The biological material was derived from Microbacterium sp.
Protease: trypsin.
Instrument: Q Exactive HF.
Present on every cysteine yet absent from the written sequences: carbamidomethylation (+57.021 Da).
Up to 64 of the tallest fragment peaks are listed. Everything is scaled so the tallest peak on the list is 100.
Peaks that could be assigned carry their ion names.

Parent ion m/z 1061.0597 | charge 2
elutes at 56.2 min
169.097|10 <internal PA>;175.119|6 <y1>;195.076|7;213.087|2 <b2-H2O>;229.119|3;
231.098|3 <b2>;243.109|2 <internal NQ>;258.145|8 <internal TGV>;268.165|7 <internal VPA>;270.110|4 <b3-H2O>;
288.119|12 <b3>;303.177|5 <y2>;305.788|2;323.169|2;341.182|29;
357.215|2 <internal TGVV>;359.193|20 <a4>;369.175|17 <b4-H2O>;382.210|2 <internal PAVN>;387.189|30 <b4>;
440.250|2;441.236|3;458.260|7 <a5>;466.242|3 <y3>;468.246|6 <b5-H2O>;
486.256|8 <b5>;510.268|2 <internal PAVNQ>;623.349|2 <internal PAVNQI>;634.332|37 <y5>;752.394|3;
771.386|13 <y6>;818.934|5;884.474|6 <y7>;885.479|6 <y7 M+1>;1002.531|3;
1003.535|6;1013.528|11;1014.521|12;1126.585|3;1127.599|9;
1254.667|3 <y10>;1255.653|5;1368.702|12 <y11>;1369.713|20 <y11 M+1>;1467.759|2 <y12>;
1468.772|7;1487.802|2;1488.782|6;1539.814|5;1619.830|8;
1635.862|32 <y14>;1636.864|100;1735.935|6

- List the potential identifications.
  ETGVVPAVNQIELHPAYQR
How sure: near certain
Other candidates: none

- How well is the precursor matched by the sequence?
  The calculated m/z equals 1061.0580; accordingly, the error equals +1.6 ppm.

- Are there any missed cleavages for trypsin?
  No, none.